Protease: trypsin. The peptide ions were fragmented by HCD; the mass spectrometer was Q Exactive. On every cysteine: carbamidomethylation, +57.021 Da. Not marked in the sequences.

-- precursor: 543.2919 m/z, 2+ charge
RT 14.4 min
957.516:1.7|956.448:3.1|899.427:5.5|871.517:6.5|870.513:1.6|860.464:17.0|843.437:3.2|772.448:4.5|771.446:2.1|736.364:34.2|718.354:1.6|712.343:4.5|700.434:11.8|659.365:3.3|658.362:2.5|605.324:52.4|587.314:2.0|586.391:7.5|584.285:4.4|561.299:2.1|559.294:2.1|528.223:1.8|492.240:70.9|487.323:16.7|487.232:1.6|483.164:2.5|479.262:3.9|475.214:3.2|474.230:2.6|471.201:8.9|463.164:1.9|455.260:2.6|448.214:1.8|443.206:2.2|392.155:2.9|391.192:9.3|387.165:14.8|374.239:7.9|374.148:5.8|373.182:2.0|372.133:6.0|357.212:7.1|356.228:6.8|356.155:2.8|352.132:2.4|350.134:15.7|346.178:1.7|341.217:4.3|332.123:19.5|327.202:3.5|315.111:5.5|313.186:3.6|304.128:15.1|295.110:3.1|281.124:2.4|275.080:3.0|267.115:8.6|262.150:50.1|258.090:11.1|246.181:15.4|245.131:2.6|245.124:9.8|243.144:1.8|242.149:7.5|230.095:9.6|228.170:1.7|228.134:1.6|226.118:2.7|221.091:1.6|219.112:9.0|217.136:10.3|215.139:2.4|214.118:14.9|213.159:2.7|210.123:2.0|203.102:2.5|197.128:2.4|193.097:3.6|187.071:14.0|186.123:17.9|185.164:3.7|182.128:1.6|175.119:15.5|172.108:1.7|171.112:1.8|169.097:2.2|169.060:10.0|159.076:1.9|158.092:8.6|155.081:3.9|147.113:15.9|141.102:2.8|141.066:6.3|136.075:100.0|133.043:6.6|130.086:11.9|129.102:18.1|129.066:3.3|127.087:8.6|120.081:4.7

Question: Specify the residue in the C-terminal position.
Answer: Lysine, i.e. K.

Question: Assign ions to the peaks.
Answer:
m/z 147.113: y1 +K
m/z 246.181: y2 +V
m/z 374.239: y3 +Q
m/z 487.323: y4 +L
m/z 586.391: y5 +V
m/z 700.434: y6 +N
m/z 860.464: y7 +C
m/z 957.516: y8 +P
m/z 479.262: y8^2
m/z 129.066: b2 +AG
m/z 226.118: b3 +P
m/z 712.343: b7
m/z 129.102: y1-H2O
m/z 130.086: y1-NH3
m/z 228.170: y2-H2O
m/z 356.228: y3-H2O
m/z 357.212: y3-NH3
m/z 843.437: y7-NH3
m/z 483.164: b5-NH3
m/z 133.043: C(cam) immonium

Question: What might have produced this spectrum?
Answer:
1) AGPCNVLQVK	0.99
Probably co-isolated: EGYMITESR (2+, m/z 543.25): y1 175.119, b2 187.071, y2 262.150, b3 350.134, y3 391.192, y4 492.240, y5 605.324, y6 736.364, y7 899.427, y8 956.448